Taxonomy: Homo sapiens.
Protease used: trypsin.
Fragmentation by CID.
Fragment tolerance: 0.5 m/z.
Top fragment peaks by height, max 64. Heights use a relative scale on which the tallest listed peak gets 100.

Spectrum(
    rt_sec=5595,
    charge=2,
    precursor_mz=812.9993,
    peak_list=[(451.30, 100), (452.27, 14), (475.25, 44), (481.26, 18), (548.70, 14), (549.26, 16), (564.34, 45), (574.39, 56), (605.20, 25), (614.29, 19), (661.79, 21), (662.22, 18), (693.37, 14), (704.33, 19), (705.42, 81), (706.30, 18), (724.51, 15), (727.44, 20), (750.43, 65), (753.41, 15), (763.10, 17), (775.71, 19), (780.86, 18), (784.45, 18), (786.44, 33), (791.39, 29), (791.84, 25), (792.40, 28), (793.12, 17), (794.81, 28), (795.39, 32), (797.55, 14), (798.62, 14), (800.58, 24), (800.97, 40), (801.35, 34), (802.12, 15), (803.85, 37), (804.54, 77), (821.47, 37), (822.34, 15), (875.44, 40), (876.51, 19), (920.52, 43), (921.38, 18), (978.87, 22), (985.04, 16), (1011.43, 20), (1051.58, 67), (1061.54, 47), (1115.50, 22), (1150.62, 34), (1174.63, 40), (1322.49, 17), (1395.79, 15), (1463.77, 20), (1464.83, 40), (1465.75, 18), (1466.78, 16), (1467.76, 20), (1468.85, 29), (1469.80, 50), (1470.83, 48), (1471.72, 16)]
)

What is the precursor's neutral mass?
Take the m/z, subtract 1.00728, multiply what remains by 2, and you get 1623.984 Da.

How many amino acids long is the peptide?
10 residues.

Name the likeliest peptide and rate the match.
[TMTpro]-GLVMVAGELK[TMTpro], 0.99

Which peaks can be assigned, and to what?
y1 (451.30); y2 (564.34); y3 (693.37); y4 (750.43); y5 (821.47); y6 (920.52); y7 (1051.58); y8 (1150.62); b2 (475.25); b3 (574.39); b4 (705.42); b6 (875.44); b8 (1061.54); b9 (1174.63); b5-H2O (786.44); prec-H2O++ (803.85); y1 isotope (452.27); b4 isotope (706.30); y5 isotope (822.34); b6 isotope (876.51); y6 isotope (921.38)

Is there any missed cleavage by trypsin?
None present.

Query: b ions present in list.
b2, b3, b4, b6, b8 and b9.

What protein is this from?
LIM domain kinase 1 (LIMK1, P53667), residues 94 to 103.

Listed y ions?
y1, y2, y3, y4, y5, y6, y7 and y8.